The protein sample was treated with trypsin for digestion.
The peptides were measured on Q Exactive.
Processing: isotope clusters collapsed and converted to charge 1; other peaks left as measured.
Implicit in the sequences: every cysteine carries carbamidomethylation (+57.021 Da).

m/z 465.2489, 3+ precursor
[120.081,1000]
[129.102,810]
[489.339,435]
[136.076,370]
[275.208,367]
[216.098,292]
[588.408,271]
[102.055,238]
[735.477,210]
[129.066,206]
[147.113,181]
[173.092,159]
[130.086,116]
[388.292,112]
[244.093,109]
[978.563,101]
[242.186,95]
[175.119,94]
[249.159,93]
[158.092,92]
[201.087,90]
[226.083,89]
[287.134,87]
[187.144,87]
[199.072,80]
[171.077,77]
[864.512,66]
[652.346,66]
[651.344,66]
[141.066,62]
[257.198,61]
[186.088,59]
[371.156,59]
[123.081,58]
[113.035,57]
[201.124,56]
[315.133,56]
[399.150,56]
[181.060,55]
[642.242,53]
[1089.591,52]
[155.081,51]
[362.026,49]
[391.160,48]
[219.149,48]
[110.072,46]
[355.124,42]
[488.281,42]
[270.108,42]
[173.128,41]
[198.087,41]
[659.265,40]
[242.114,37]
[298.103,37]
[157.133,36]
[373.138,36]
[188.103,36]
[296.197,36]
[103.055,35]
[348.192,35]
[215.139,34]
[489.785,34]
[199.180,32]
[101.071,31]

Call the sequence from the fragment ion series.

The precursor is at m/z 465.2489, its charge is 3+, and its neutral mass is 1392.725 Da.

The y-ion series, read from the C-terminus, with a start of 19.018 (water plus a proton):
y1 147.113: +128.095 = K
y2 275.208: +128.095 = K
y3 388.292: +113.084 = L/I
y4 489.339: +101.047 = T
y5 588.408: +99.069 = V
y6 735.477: +147.069 = F
y7 864.512: +129.035 = E
y8 978.563: +114.051 = N
Intact peptide (MH+) less the final y ion: 415.17 = a gap that this step does not resolve

For the b series, read from the N-terminus and start from a proton (1.007):
b2 216.098: +215.091 = a gap consistent with N + T, or Q + S
b3 287.134: +71.036 = A
b(n) 659.265: +372.131 = a gap that this step does not resolve

b 287.134 plus y 978.563 differs from the neutral mass plus two protons by 129.04 = E

Combined: (215.091 Da)AENEFVTLKK. These steps give only the mass of each gap. L = Leu or Ile.

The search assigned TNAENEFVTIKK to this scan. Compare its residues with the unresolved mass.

215.091 Da is TN, whose residues add up to 215.091.
Total: 1392.725 Da calculated, 1392.725 Da from the precursor.

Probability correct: 99%
Marked peaks:
- Imm-E, 102.055
- Imm-F, 120.081
- y1-H2O, 129.102
- y1-NH3, 130.086
- y1, 147.113
- int. NA-CO, 158.092
- int. AE-CO, 173.092
- int. VT-CO, 173.128
- int. NA, 186.088
- int. TI-CO, 187.144
- a2, 188.103
- b2-H2O, 198.087
- b2-NH3, 199.072
- int. AE, 201.087
- int. VT, 201.124
- int. TI, 215.139
- b2, 216.098
- int. EN-H2O, 226.083
- int. IK, 242.186
- int. EN, 244.093
- y2-H2O, 257.198
- b3-NH3, 270.108
- y2, 275.208
- b3, 287.134
- int. FVT, 348.192
- int. ENE-H2O, 355.124
- int. ENE, 373.138
- y3, 388.292
- int. NEF, 391.160
- b4-NH3, 399.150
- y4, 489.339
- y8++, 489.785
- y5, 588.408
- b6-NH3, 642.242
- b6, 659.265
- y6, 735.477
- y7, 864.512
- y8, 978.563
- y9-H2O, 1089.591